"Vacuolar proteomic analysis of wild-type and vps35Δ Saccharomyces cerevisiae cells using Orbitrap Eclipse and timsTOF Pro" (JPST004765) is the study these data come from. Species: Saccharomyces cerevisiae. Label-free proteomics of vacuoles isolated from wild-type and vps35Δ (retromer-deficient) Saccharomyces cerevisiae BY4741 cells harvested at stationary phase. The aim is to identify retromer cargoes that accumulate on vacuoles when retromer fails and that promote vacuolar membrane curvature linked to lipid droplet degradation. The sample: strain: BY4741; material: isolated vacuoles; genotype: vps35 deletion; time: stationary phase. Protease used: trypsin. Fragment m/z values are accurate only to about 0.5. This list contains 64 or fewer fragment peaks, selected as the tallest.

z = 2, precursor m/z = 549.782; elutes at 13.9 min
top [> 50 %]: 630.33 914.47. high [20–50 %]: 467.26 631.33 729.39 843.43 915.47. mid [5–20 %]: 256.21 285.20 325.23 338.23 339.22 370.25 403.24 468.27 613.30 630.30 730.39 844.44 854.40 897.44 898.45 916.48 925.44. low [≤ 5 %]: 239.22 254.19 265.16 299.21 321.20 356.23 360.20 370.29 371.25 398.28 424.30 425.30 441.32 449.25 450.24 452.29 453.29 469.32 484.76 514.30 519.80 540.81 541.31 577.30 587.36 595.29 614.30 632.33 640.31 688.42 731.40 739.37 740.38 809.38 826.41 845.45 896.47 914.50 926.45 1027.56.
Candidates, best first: {"ALANVYEYR": "very strong"}
Theoretical neutral mass: 1097.5506 Da | Explained intensity: 72% | Bond coverage: 7 of 8 | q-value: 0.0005 | Protein match: V-type proton ATPase subunit d (VMA6, P32366) | Taxon: Saccharomyces cerevisiae | Peptide ends: one end was not made by the enzyme | Residues whose order the peaks leave open: Y8-R9
Fragment ions: [(256.21, "b3"), (321.20, "y2-17"), (338.23, "y2"), (370.25, "b4"), (441.32, "a5"), (452.29, "b5-17"), (467.26, "y3"), (468.27, "y3 iso1"), (469.32, "b5"), (514.30, "y8^2"), (540.81, "prec-18^2"), (613.30, "y4-17"), (630.33, "y4"), (631.33, "y4 iso1"), (632.33, "b6"), (729.39, "y5"), (730.39, "y5 iso1"), (826.41, "y6-17"), (843.43, "y6"), (844.44, "y6 iso1"), (897.44, "y7-17"), (898.45, "y7-17 iso1"), (914.47, "y7"), (1027.56, "y8")]